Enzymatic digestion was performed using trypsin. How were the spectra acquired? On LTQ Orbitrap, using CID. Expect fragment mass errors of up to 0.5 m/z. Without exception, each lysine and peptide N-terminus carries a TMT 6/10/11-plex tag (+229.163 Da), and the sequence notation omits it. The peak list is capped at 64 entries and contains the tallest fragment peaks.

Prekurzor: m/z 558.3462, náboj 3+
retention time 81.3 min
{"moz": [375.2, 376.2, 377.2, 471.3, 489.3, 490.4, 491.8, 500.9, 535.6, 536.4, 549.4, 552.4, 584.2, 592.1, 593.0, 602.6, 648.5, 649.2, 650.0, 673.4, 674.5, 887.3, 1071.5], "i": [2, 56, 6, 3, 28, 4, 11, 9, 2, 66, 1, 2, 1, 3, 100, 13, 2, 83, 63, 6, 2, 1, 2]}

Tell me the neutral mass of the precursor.
Evaluating 3 × (m/z − 1.00728) gives 1672.017 Da.

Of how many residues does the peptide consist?
Peptide length = 11 residues.

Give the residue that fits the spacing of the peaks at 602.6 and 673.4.
Spacing 70.8 -> alanine (A), residue mass 71.0.

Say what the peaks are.
y1 +K 376.2; y2 +L 489.3; y3 +L 602.6; y4 +A 673.4; b6 887.3; b7²⁺ +L 500.9; b8 +A 1071.5; b8²⁺ 536.4; b9²⁺ +L 593.0; b10²⁺ +L 649.2; y2-H2O 471.3; y9-H2O²⁺ 592.1; b7-H2O²⁺ 491.8; y1+i 377.2; y2+i 490.4; y4+i 674.5

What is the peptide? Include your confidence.
NELAETLALLK (prob. 99%)